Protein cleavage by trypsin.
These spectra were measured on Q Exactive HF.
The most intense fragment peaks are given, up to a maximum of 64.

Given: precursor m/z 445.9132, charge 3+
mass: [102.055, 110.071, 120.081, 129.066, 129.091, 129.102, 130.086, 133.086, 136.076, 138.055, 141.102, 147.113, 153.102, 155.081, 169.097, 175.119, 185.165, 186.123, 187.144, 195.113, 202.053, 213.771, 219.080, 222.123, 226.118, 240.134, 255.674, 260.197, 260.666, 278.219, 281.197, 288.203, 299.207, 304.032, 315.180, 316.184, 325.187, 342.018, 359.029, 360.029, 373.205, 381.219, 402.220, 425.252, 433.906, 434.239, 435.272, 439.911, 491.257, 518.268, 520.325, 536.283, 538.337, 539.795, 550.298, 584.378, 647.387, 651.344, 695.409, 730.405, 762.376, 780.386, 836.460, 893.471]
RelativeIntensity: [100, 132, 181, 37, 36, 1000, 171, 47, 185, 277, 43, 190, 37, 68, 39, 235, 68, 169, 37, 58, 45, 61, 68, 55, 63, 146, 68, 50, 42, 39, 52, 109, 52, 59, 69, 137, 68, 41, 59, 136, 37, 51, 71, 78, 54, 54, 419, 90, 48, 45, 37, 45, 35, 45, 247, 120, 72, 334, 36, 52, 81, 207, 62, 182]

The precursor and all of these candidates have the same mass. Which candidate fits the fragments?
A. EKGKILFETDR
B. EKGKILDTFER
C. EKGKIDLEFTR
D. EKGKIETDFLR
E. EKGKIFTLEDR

Answer: D (EKGKIETDFLR). Matched b and y ions: 4 for A, 5 for B, 4 for C, 8 for D and 4 for E.

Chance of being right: 99%
Assignments: 102.06 a1, 120.08 immonium F, 175.12 y1, 240.13 b2-H2O, 288.20 y2, 299.21 int. GKI, 425.25 b4-H2O, 435.27 y3, 439.91 parent-H2O^3+, 538.34 b5-H2O, 539.80 y9^2+, 550.30 y4, 651.34 y5, 762.38 y6-H2O, 780.39 y6, 893.47 y7